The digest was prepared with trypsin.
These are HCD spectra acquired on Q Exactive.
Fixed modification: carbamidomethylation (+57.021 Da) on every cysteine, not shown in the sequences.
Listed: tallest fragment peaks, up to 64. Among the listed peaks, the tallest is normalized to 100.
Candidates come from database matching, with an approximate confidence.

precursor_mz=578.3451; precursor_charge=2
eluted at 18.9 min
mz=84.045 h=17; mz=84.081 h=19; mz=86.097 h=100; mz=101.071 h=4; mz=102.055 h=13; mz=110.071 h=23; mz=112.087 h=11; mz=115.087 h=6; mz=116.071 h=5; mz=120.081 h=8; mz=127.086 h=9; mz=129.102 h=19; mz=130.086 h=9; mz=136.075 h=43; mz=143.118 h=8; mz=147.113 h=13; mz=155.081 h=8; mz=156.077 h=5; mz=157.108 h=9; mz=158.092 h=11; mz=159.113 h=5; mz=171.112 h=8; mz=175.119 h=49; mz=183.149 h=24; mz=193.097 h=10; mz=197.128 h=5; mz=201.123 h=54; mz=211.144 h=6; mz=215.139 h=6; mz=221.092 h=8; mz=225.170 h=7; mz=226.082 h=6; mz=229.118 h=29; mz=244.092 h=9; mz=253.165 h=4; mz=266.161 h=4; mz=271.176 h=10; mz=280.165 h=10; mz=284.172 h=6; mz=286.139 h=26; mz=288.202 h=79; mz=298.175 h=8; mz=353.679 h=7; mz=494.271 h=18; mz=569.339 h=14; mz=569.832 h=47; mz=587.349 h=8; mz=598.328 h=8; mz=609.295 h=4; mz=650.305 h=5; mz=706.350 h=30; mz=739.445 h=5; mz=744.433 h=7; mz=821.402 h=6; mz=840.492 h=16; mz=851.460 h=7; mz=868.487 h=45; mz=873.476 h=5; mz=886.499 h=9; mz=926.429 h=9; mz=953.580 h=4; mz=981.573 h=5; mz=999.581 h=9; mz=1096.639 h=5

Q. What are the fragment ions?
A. y1+ = 175.12, y2+ = 288.20, y5+ = 587.35, y8+ = 886.50, y9+ = 999.58, b5+ = 569.34, b7+ = 739.45, b8+ = 868.49, b9+ = 981.57, y1-H2O+ = 157.11, y1-NH3+ = 158.09, y2-NH3+ = 271.18, b2-NH3+ = 253.17, b8-NH3+ = 851.46, a8+ = 840.49, a9+ = 953.58, p-NH3++ = 569.83, internal LG-CO = 143.12, internal LG = 171.11, imm(E-H2O) = 84.05, imm(L/I) = 86.10, imm(E) = 102.06, imm(R-NH3) = 112.09

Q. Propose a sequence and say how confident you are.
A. RLGLELGEIR (near certain)
Another precursor seems to contribute: DLGYPDGVYR, charge 2, m/z 577.78; its peaks: b2+ = 229.12, b3+ = 286.14, y4+ = 494.27, y5+ = 609.30, y6+ = 706.35, y8+ = 926.43